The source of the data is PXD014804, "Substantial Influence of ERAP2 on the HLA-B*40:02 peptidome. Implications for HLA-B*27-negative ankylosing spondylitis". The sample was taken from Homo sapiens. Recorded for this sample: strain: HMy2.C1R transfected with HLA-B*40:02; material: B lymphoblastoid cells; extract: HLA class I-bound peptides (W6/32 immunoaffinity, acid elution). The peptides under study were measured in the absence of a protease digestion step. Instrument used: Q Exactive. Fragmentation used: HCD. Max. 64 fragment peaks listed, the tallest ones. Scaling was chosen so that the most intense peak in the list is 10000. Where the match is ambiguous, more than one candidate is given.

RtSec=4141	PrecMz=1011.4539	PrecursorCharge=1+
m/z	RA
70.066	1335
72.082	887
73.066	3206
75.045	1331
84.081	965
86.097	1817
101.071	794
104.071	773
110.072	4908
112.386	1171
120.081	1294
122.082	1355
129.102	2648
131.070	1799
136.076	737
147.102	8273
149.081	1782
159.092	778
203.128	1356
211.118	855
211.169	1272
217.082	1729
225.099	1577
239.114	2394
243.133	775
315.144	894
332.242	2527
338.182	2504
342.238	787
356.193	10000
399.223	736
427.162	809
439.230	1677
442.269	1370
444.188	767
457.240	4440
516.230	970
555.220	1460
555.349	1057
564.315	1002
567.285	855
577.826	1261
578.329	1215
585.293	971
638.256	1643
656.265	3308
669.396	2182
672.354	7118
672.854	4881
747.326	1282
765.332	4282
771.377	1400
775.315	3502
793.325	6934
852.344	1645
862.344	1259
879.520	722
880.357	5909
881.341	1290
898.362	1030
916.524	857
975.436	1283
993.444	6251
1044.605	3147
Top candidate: [Gln->pyro-Glu]-QEWQTHSL 0.99
PTMs: cyclisation to pyroglutamate on the N-terminus
Precursor mass error: +0.9 ppm
Cleavages seen: 6 of 7
Residues the ladder does not order: Q1-E2
Assigned peaks:
86.097	L/I immonium
101.071	Q immonium
110.072	H immonium
159.092	W immonium
211.118	int. TH-CO
225.099	int. HS
239.114	int. TH
315.144	int. WQ
338.182	y(3)-H2O
356.193	y(3)
427.162	b(3)
439.230	y(4)-H2O
444.188	int. EWQ
457.240	y(4)
555.220	b(4)
567.285	y(5)-H2O
585.293	y(5)
638.256	b(5)-H2O
656.265	b(5)
765.332	a(6)
771.377	y(6)
775.315	b(6)-H2O
793.325	b(6)
862.344	b(7)-H2O
880.357	b(7)
993.444	parent-H2O